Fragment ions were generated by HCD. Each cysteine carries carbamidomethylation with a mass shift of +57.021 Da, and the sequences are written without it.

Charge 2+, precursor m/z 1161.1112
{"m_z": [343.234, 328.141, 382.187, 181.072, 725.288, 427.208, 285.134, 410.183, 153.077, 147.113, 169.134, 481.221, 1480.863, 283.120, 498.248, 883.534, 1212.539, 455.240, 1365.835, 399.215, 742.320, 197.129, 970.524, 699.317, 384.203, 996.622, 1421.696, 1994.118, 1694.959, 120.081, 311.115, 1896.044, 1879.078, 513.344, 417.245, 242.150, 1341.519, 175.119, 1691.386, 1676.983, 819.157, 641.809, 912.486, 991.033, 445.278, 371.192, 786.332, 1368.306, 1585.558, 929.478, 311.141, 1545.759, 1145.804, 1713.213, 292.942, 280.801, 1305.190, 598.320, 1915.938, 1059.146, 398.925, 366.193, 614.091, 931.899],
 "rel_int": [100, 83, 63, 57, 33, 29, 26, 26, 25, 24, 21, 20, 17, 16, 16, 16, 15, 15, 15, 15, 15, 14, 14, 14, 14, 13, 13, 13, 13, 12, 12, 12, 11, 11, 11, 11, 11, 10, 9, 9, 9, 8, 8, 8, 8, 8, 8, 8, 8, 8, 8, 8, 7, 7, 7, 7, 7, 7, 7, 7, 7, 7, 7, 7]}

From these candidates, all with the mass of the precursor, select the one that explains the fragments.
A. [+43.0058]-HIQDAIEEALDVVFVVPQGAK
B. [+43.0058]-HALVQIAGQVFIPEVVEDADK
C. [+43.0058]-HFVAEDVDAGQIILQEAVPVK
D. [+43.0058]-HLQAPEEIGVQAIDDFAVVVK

It's C: [+43.0058]-HFVAEDVDAGQIILQEAVPVK. Matched b and y fragment ions: 2 for A, 4 for B, 16 for C and 2 for D.

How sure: near certain
Ions assigned: 147.113: y1+, 343.234: y3+, 513.344: y5+, 883.534: y8+, 996.622: y9+, 1365.835: y13+, 1480.863: y14+, 1694.959: y16+, 912.486: y17++, 1994.118: y19+, 181.072: b1+, 328.141: b2+, 427.208: b3+, 498.248: b4+, 742.320: b6+, 1212.539: b11+, 1421.696: b13-NH3+, 153.077: a1+, 399.215: a3+, 169.134: VP-CO internal, 197.129: VP internal, 242.150: QI internal, 371.192: LQE internal, 120.081: Imm-F